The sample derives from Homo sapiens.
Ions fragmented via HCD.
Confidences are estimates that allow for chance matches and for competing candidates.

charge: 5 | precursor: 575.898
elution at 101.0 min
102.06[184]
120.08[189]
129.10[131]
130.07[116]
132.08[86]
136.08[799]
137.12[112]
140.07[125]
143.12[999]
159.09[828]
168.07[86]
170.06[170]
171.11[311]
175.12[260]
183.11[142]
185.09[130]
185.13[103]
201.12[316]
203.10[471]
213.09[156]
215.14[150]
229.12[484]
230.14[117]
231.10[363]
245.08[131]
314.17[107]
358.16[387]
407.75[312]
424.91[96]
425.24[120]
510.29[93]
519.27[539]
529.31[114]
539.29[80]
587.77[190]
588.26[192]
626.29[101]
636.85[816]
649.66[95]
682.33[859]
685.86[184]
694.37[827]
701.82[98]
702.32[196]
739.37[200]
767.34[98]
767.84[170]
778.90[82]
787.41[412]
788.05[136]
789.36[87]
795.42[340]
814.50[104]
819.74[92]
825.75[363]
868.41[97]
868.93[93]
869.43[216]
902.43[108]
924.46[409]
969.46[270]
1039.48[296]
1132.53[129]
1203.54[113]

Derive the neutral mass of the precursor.
In daltons, 2874.454, from (m/z − 1.00728) × 5.

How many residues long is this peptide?
The peptide is 24 residues long.

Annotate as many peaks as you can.
175.12 = y1; 230.14 = y3++; 814.50 = y6; 407.75 = y6++; 529.31 = y8++; 636.85 = y10++; 424.91 = y10+++; 694.37 = y11++; 787.41 = y12++; 868.93 = y13++; 788.05 = y19+++; 825.75 = y20+++; 171.11 = b2; 685.86 = y11-NH3++; 778.90 = y12-NH3++; 924.46 = y14-H2O++; 143.12 = a2; 183.11 = internal VT-H2O; 185.09 = internal PD-CO; 201.12 = internal VT; 203.10 = internal TE-CO; 213.09 = internal PD; 231.10 = internal TE; 102.06 = immonium E; 136.08 = immonium Y; 159.09 = immonium W; 425.24 = y10+++ isotope

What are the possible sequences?
AVTELGRPDAEYWN[Deamidated]SQKDLLEQRR
Assignment confidence: very strong
Close rivals: none close
Another precursor seems to contribute: LDELYGTWR, 2+, precursor 576.79. Ions: 229.12 = b2; 358.16 = b3; 519.27 = y4; 682.33 = y5; 795.42 = y6; 1039.48 = y8